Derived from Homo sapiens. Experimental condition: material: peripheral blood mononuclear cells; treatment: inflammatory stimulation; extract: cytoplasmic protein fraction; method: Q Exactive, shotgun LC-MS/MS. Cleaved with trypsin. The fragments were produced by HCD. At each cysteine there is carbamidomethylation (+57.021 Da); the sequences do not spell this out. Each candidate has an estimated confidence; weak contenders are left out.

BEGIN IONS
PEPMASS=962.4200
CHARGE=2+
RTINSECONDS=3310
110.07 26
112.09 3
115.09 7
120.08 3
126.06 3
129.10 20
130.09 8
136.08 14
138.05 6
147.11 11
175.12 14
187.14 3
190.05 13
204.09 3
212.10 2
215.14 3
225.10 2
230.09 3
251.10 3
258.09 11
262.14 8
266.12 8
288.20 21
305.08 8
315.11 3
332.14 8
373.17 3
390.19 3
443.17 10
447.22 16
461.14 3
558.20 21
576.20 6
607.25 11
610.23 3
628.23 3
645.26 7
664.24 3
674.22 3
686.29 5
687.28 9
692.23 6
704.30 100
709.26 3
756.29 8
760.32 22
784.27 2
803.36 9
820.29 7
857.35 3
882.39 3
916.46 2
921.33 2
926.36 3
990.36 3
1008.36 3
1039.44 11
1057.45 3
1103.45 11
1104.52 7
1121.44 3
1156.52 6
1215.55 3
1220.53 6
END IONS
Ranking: {"(ac)-M(ox)DYSHQTSLVPCGQDK": "probable, 90%"}
Modified residues: acetylation on the N-terminus and oxidation on M1 | Formula: C79H122N22O30S2 | Theoretical neutral mass: 1922.8139 Da | Error: +6.0 ppm | Intensity explained: 75% | Protein: Ras association domain-containing protein 2 (RASSF2, P50749) | Residues: 1-16 | Protein's organism: Homo sapiens | Residues whose order the peaks leave open: Y3-H5
Peak identities: 147.11 [y(1)], 262.14 [y(2)], 390.19 [y(3)], 447.22 [y(4)], 607.25 [y(5)], 704.30 [y(6)], 803.36 [y(7)], 916.46 [y(8)], 1104.52 [y(10)], 190.05 [b(1)], 305.08 [b(2)], 692.23 [b(5)], 820.29 [b(6)], 921.33 [b(7)], 1008.36 [b(8)], 1121.44 [b(9)], 1220.53 [b(10)], 129.10 [y(1)-H2O], 130.09 [y(1)-NH3], 373.17 [y(3)-NH3], 686.29 [y(6)-H2O], 687.28 [y(6)-NH3], 1215.55 [y(11)-NH3], 628.23 [b(5)-CH4SO], 674.22 [b(5)-H2O], 756.29 [b(6)-CH4SO], 990.36 [b(8)-H2O], 1057.45 [b(9)-CH4SO], 1103.45 [b(9)-H2O], 1156.52 [b(10)-CH4SO], 664.24 [a(5)], 225.10 [int. SH], 230.09 [int. PC-CO], 251.10 [int. YS], 258.09 [int. PC], 266.12 [int. HQ], 315.11 [int. PCG], 443.17 [int. PCGQ], 461.14 [int. CGQD], 558.20 [int. PCGQD], 110.07 [imm. H], 136.08 [imm. Y]